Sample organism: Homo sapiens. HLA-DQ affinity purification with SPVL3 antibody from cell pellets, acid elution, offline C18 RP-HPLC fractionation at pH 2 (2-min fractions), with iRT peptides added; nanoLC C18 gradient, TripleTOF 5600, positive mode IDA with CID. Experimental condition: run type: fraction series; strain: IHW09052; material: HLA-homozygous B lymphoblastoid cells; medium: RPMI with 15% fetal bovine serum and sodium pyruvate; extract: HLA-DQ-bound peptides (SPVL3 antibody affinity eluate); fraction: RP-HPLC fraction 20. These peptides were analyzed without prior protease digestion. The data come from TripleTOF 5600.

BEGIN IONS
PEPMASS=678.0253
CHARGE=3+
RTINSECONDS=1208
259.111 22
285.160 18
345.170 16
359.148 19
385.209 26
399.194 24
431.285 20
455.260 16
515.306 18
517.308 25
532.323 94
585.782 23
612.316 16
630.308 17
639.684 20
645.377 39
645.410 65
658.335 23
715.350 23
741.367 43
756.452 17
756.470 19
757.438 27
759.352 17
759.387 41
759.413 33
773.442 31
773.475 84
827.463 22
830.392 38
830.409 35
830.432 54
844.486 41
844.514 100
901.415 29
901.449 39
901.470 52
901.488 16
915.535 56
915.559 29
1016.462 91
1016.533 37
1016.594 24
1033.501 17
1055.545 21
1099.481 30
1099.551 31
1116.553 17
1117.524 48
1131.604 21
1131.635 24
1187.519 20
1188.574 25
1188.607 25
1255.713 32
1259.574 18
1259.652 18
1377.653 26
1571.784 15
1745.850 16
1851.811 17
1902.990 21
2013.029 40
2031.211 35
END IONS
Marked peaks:
515.306  y4-NH3
532.323  y4
585.782  b11-H2O++
630.308  b12++
639.684  y17+++
645.410  y5
658.335  b5
741.367  b6-H2O
756.452  y6-NH3
759.387  b6
773.475  y6
827.463  y7-NH3
830.409  b7
844.486  y7
901.449  b8
915.535  y8
1016.462  b9
1016.533  precursor++
1016.594  y9
1117.524  b10
1131.604  y10
1188.574  b11
Proposed sequence: DLRSWTAADTAAQITQRK (confident, 99%)
Formula: C86H142N28O29
Mass error: +2.1 ppm
Intensity explained: 44%
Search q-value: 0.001
Neutral mass: 2031.054 Da
Residues whose order the peaks leave open: L2-W5, T15-K18